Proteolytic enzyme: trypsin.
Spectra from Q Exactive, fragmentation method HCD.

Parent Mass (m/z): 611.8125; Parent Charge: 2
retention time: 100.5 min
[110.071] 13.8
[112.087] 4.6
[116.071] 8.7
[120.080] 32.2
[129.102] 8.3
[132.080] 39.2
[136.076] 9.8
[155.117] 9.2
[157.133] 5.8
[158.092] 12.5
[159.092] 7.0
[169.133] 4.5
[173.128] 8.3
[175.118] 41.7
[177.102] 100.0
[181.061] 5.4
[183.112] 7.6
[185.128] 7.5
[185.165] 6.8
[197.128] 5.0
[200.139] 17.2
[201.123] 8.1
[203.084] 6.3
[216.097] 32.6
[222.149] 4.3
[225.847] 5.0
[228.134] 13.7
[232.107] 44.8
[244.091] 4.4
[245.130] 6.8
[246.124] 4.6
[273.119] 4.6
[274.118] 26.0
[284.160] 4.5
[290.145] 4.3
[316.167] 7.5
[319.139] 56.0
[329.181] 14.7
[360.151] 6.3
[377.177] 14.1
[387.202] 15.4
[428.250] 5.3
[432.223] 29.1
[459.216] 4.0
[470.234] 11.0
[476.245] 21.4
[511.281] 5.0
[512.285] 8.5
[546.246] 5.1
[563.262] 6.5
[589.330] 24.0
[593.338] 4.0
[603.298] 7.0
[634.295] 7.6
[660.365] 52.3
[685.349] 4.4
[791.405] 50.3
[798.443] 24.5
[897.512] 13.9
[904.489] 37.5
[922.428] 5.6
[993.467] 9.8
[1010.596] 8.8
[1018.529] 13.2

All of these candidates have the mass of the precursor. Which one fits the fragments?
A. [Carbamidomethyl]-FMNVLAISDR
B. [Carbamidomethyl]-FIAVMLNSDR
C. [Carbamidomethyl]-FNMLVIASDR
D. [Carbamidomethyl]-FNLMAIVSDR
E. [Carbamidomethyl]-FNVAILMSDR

D - [Carbamidomethyl]-FNLMAIVSDR.

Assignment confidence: 90%
Explained peaks:
* 112.087 = Imm-R-NH3
* 120.080 = Imm-F
* 157.133 = internal AI-CO
* 158.092 = y(1)-NH3
* 175.118 = y(1)
* 177.102 = a(1)
* 185.128 = internal AI
* 200.139 = internal NL-CO
* 203.084 = internal MA
* 228.134 = internal NL
* 245.130 = internal LM
* 273.119 = y(2)-NH3
* 290.145 = y(2)
* 316.167 = internal LMA
* 319.139 = b(2)
* 360.151 = y(3)-NH3
* 377.177 = y(3)
* 387.202 = y(7)-H2O^2+
* 432.223 = b(3)
* 459.216 = y(4)-NH3
* 476.245 = y(4)
* 563.262 = b(4)
* 589.330 = y(5)
* 603.298 = p-NH3^2+
* 634.295 = b(5)
* 660.365 = y(6)
* 791.405 = y(7)
* 904.489 = y(8)
* 1018.529 = y(9)